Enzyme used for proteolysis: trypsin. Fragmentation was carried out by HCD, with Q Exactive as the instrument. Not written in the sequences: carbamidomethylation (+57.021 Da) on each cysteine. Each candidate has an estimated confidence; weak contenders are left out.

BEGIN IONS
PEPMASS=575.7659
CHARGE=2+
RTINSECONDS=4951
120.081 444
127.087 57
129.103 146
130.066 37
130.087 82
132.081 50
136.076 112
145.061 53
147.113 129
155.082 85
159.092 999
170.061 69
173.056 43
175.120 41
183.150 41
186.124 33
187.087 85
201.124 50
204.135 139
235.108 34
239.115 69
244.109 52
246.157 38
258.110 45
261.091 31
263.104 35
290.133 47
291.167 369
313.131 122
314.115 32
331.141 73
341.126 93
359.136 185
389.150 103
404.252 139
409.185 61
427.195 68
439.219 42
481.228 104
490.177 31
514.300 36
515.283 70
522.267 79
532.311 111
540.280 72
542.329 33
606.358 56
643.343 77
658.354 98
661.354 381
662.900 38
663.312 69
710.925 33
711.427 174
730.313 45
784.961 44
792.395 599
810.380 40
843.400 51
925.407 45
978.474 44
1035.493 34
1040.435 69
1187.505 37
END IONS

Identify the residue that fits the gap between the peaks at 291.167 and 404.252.
The peaks are 113.085 apart, matching leucine or isoleucine (L/I) with residue mass 113.084.

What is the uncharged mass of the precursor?
The neutral mass is 1149.517 Da, from (m/z − 1.00728) × 2.

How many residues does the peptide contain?
10 residues long.

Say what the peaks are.
159.092 is Imm-W | 792.395 is y7 | 661.354 is y6 | 291.167 is y3 | 359.136 is b3 | 129.103 is y1-H2O | 204.135 is y2 | 404.252 is y4 | 147.113 is y1 | 532.311 is y5 | 481.228 is y8-NH3++ | 389.150 is int MEQ | 341.126 is b3-H2O | 130.087 is y1-NH3 | 643.343 is y6-H2O | 331.141 is a3 | 515.283 is y5-NH3 | 145.061 is a2 | 244.109 is int GW | 201.124 is int IS | 258.110 is int EQ | 978.474 is y8 | 173.056 is b2 | 514.300 is y5-H2O | 1035.493 is y9 | 186.124 is y2-H2O | 261.091 is int ME | 490.177 is b4

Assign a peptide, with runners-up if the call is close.
1. N(+0.98)GWMEQISGK (99%)

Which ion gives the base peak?
The peak at m/z 159.092 belongs to Imm-W, i.e. the immonium ion of tryptophan.

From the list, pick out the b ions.
b2, b3 and b4.

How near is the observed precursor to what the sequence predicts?
The theoretical m/z is 575.7635, which gives an error of +4.2 ppm.